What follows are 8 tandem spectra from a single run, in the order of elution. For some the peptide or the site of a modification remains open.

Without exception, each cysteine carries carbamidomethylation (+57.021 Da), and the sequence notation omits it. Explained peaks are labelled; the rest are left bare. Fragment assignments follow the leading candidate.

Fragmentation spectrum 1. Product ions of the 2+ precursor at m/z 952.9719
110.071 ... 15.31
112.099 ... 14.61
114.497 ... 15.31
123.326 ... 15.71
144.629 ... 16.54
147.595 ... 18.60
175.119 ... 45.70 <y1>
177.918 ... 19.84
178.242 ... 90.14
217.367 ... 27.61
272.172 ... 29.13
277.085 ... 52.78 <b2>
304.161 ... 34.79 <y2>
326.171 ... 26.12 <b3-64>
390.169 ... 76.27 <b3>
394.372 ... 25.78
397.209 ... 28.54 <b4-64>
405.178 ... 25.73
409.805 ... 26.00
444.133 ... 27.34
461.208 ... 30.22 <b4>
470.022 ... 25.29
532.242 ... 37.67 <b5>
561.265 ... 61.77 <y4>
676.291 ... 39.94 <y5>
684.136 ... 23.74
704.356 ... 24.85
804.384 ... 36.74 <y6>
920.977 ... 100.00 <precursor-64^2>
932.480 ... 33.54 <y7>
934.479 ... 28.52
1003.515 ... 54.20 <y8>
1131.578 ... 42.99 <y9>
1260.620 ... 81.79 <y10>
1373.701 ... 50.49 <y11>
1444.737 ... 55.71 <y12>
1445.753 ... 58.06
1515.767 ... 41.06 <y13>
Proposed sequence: M(+15.99)ELAALEQAKKDQEER (confidence 99%)

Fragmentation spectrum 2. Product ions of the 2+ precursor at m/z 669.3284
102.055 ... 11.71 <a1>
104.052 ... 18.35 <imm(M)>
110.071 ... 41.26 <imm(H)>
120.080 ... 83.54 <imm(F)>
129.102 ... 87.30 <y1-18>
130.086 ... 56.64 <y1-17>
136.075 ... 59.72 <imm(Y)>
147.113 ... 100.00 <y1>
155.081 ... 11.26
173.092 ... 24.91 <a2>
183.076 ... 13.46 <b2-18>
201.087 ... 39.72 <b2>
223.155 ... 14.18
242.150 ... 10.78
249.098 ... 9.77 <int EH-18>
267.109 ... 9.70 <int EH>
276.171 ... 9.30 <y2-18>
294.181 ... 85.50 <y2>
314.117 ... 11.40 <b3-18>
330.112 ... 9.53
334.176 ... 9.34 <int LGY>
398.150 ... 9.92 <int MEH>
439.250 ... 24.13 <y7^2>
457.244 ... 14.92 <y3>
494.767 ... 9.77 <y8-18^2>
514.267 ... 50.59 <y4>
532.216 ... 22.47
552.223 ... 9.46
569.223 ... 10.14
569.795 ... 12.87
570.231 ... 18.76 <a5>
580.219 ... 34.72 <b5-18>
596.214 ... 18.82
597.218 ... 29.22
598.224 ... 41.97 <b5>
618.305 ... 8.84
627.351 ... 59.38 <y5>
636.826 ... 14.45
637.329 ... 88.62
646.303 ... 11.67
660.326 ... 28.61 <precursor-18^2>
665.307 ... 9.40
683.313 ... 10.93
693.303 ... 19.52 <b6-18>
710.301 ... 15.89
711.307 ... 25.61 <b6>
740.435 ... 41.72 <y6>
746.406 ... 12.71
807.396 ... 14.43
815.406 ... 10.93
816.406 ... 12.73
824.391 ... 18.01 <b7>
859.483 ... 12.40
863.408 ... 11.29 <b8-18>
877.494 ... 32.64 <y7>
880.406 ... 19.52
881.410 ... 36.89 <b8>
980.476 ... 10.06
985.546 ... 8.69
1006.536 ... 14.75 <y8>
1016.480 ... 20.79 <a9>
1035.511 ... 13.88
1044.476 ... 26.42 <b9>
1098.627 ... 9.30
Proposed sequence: EAMEHILGYFK (confidence 99%)

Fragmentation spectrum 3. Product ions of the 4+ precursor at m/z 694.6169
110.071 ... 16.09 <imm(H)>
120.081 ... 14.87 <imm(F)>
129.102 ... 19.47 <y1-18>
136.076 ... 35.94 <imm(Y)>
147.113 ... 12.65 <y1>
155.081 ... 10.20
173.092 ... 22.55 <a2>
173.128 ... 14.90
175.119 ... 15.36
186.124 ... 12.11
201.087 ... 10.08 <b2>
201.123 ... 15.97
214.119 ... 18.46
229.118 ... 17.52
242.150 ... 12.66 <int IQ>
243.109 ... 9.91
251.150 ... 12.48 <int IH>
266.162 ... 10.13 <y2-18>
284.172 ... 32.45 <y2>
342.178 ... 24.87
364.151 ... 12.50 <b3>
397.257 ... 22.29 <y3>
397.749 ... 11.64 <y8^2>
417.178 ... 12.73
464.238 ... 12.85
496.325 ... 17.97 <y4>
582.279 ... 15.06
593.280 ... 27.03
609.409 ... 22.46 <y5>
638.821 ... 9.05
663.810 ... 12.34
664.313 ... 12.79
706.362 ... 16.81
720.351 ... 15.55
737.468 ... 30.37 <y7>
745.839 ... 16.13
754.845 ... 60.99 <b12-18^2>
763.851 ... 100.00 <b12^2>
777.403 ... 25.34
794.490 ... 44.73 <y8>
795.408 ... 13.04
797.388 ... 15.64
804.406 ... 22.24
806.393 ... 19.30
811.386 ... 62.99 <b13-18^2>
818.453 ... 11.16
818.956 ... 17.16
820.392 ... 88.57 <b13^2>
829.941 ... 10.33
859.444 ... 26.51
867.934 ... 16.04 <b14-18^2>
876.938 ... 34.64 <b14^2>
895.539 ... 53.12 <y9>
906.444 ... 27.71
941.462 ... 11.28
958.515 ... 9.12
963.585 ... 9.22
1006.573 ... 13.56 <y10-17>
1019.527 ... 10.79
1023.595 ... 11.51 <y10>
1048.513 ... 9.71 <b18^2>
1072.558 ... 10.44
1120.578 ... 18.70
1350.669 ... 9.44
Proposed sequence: EAYLESFRHYTELIQTGGALVIHK (confidence 99%)

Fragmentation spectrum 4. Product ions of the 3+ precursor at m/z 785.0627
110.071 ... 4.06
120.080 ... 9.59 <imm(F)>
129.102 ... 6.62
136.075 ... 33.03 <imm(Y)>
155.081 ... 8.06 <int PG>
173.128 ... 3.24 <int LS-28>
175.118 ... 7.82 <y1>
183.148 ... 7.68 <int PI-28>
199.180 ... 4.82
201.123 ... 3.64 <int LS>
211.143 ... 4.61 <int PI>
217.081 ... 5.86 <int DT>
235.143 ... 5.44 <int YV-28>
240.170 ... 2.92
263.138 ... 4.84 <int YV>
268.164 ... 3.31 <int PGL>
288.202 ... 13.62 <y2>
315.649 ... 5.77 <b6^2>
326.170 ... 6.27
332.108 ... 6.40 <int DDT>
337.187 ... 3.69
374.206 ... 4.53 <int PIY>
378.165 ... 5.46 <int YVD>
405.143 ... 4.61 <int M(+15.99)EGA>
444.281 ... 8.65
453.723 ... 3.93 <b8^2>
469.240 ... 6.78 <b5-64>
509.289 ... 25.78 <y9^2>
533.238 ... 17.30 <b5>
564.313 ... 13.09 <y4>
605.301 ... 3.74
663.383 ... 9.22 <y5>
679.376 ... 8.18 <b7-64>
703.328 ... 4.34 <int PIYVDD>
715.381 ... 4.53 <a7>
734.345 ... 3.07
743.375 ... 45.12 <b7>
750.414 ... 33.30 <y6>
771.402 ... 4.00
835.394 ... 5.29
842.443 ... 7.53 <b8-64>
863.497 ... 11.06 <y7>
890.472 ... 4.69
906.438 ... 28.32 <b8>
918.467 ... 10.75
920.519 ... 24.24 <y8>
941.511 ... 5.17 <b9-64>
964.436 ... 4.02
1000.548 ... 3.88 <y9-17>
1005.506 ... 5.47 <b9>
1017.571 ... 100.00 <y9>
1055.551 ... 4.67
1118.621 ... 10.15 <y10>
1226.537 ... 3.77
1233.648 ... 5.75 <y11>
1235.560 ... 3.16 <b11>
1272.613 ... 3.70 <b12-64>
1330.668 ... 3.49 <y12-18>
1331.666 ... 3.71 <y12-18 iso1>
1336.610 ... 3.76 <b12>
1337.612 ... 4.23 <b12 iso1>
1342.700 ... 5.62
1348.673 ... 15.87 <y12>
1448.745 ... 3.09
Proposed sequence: KM(+15.99)EGAPIYVDDTPGLSVFELR (confidence 99%)
Likely interfering peptide: IVRDETGFPLDFETEGEFPR (3+), giving y5 605.301, y6 734.345, b7 771.402, y7 835.394, b8 918.467, y8 964.436, y10 1226.537

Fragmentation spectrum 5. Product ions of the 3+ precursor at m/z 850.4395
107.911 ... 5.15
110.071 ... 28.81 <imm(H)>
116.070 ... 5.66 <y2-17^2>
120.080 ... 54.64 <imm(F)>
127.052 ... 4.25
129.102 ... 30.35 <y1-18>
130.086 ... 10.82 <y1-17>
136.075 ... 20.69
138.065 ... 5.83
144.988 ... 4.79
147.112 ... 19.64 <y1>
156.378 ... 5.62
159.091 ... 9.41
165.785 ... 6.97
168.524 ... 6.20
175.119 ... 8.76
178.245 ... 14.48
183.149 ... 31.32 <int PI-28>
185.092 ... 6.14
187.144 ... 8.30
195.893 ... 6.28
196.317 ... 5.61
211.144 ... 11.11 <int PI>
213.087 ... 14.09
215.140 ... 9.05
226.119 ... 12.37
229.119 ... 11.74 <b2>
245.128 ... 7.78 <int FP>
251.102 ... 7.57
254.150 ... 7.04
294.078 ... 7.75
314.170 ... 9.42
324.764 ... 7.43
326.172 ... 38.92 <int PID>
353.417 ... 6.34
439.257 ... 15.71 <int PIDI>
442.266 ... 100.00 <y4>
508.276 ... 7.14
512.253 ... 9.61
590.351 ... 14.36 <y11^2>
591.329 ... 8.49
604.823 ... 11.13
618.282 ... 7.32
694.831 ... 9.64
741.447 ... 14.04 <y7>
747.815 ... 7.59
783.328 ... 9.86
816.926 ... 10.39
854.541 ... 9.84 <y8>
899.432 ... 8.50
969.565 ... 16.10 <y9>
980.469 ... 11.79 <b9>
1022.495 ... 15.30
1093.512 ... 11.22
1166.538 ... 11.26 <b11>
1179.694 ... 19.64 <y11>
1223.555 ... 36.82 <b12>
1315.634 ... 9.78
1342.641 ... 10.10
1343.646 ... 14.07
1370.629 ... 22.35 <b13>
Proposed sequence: IDAVLHDTDGEGFPIDIVSIPPTK (confidence 90%)

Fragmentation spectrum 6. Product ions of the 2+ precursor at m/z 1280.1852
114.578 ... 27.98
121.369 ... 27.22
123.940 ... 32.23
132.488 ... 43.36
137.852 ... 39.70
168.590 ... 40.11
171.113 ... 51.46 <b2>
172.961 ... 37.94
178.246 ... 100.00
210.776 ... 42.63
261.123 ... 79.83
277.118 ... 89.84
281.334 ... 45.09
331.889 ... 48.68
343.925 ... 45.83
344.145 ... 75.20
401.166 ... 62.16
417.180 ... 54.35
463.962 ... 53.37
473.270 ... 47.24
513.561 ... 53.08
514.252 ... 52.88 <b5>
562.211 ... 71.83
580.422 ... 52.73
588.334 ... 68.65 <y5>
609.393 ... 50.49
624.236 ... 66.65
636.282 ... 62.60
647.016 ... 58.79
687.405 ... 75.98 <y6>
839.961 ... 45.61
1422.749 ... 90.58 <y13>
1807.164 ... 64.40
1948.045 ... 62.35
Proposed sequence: AVLDDVPSINLGSVYETVVAQELK (confidence 60%); else something else (confidence 40%)

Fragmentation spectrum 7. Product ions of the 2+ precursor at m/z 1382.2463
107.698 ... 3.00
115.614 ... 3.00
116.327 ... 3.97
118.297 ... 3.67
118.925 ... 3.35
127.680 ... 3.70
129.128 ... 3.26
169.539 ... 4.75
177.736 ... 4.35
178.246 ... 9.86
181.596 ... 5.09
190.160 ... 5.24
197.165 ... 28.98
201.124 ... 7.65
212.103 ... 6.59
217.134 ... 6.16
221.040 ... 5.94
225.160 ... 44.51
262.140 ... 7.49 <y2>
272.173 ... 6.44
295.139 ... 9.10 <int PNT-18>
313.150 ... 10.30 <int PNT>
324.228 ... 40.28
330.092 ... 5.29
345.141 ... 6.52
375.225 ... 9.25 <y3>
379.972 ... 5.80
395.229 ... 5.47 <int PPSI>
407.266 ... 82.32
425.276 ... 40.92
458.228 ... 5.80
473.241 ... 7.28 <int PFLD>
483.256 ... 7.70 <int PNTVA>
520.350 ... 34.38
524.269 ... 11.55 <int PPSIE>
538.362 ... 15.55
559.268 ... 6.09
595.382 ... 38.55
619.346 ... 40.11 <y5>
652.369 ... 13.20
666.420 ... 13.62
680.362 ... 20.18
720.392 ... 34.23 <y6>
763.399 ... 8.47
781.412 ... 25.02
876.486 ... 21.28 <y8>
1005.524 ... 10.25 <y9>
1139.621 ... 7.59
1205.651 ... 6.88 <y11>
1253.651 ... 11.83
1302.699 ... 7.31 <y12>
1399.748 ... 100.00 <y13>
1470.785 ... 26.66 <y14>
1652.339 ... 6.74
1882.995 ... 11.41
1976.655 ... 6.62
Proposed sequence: VVVTIGTPDPNTVAPPSIEGVTPFLDK (confidence 90%)

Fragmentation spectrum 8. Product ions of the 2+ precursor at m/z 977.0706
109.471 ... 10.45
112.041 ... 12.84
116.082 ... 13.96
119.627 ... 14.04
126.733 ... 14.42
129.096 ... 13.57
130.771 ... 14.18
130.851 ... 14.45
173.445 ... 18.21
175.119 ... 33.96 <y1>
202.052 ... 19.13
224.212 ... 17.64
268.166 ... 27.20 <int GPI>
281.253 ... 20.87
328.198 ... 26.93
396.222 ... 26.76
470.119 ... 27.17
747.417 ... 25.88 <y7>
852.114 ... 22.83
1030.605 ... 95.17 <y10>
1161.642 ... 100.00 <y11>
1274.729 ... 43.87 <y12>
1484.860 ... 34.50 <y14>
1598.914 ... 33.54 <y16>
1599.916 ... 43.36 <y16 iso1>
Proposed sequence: LGIAGGPIIMGILVGTFAPR (confidence 90%)

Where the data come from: Species sampled: Prevotella intermedia ATCC 25611 = DSM 20706. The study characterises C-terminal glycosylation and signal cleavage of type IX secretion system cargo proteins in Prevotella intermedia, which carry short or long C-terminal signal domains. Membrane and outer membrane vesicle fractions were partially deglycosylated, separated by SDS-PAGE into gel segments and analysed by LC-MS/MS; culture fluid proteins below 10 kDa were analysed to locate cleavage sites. The sample: strain: ATCC 25611; medium: brain-heart infusion and tryptic soy broth with hemin, vitamin K and cysteine; time: 24 h growth. Cleavage enzyme: trypsin. Instrument for these spectra: Orbitrap Fusion Lumos.